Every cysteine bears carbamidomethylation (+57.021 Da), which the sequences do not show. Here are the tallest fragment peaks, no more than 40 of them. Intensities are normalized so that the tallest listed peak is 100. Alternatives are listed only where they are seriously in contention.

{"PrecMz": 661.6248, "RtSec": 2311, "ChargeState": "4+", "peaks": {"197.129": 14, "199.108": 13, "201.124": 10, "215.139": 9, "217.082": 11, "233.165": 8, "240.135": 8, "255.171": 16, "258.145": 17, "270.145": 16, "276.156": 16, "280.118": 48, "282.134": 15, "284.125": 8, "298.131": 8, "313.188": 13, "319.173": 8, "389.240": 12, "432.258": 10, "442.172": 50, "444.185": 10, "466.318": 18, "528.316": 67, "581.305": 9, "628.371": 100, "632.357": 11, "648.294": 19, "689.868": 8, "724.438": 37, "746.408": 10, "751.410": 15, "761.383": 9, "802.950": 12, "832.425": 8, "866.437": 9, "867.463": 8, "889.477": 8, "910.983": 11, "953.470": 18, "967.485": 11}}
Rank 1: KQTGLPVVSEILDTRDIELFLEK
Est. probability: 0.99
Theoretical neutral mass: 2642.4531 Da
Intensity explained: 33%
Taxon: Nitrospira moscoviensis
Observed mass: 2642.470 Da
Stretches of unproven order: K1-L5, T14-F20, E22-K23
Fragment ions:
m/z 240.135: b2-NH3
m/z 258.145: y2-H2O
m/z 276.156: y2
m/z 313.188: b6 2+
m/z 389.240: y3
m/z 528.316: b5
m/z 632.357: y10 2+
m/z 689.868: y11 2+
m/z 724.438: b7
m/z 746.408: y12 2+
m/z 802.950: y13 2+
m/z 867.463: y14 2+
m/z 910.983: y15 2+

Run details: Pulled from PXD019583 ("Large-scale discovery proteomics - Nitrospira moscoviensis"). The analysed material came from Nitrospira moscoviensis. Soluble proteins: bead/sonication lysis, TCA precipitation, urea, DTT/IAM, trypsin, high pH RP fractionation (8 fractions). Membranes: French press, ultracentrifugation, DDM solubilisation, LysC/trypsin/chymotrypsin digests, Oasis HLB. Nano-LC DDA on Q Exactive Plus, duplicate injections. Protease: trypsin.